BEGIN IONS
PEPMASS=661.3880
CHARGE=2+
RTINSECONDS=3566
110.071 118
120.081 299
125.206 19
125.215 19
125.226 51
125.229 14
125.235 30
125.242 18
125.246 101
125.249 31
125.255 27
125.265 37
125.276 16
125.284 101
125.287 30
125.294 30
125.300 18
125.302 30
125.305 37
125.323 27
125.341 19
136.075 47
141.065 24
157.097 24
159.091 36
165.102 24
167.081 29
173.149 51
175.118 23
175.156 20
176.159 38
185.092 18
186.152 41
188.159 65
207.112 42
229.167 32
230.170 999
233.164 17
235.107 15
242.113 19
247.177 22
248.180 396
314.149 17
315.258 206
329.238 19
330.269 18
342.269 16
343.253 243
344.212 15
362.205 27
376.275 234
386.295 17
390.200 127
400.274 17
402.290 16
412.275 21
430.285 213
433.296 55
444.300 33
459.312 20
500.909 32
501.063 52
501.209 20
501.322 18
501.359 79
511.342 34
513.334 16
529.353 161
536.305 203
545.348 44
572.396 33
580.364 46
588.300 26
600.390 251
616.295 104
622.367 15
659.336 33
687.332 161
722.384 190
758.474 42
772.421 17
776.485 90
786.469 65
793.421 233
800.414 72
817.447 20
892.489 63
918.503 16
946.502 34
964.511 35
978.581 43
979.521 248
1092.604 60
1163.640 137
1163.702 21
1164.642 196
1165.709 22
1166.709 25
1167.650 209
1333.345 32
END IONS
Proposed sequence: (tmt)-ISVAWC(cam)K(tmt)
Certainty: 0.99
Other contenders: none
Modifications: a TMT 6/10/11-plex tag on the N-terminus, carbamidomethylation on C6 and a TMT 6/10/11-plex tag on K7; Molecular formula: C55[13C]8H102N12[15N]2O14S; Precursor mass error: -1.2 ppm; Matched intensity: 48%; Backbone bonds with an ion: 6 of 6; Measured neutral mass: 1320.761 Da
Peak annotations: 159.091 -> imm(W), 230.170 -> cleaved tag, 315.258 -> a1, 343.253 -> b1, 376.275 -> y1, 402.290 -> a2, 412.275 -> b2-H2O, 430.285 -> b2, 501.359 -> a3, 511.342 -> b3-H2O, 529.353 -> b3, 536.305 -> y2, 572.396 -> a4, 600.390 -> b4, 722.384 -> y3, 758.474 -> a5, 786.469 -> b5, 793.421 -> y4, 892.489 -> y5, 918.503 -> a6, 946.502 -> b6, 979.521 -> y6
Looks chimeric with: (tmt)-ITTPVFGK(tmt), charge 2, m/z 660.92; its peaks: 433.296 -> y2, 444.300 -> b2, 545.348 -> b3, 580.364 -> y3, 776.485 -> y5, 978.581 -> y7

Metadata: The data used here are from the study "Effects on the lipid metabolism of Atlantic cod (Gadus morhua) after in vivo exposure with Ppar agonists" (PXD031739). The specimen is from Gadus morhua. Juvenile male Atlantic cod were injected with the Ppar agonists WY-14,643 or GW501516 at low and high dose, or with solvent control. Liver proteomics with TMT 10-plex labelling was used to study effects on lipid metabolism. Sample details: material: liver. For digestion, trypsin was used. Fragmentation by HCD; spectra measured on Q Exactive.